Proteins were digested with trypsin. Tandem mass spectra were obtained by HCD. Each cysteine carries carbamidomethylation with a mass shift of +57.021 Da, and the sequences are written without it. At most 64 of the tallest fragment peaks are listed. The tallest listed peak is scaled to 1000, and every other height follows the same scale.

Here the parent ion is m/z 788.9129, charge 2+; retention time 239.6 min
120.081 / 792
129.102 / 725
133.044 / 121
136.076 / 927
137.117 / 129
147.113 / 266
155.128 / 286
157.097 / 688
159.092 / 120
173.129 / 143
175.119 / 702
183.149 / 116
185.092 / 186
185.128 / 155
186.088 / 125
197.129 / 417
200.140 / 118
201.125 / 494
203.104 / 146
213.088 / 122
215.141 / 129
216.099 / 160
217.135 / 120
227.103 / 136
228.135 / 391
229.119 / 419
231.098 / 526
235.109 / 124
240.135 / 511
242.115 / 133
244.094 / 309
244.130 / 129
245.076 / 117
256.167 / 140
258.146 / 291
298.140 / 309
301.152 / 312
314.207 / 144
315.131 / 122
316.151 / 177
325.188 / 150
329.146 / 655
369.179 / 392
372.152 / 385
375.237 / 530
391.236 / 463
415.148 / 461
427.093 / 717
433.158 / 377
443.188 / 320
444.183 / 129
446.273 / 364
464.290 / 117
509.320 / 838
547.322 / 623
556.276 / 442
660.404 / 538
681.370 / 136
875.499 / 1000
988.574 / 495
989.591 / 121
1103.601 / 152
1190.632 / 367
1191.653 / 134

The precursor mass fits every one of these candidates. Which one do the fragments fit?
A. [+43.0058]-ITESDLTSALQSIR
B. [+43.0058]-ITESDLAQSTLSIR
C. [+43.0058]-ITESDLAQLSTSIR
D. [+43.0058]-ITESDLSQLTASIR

Choice D ([+43.0058]-ITESDLSQLTASIR).

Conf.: firm
Explained peaks:
129.102 a1
157.097 b1
175.119 y1
240.135 b2-H2O
258.146 b2
298.140 int SDL-H2O
316.151 int SDL
369.179 b3-H2O
375.237 y3
433.158 int TESD
446.273 y4
547.322 y5
660.404 y6
875.499 y8
988.574 y9
1103.601 y10
1190.632 y11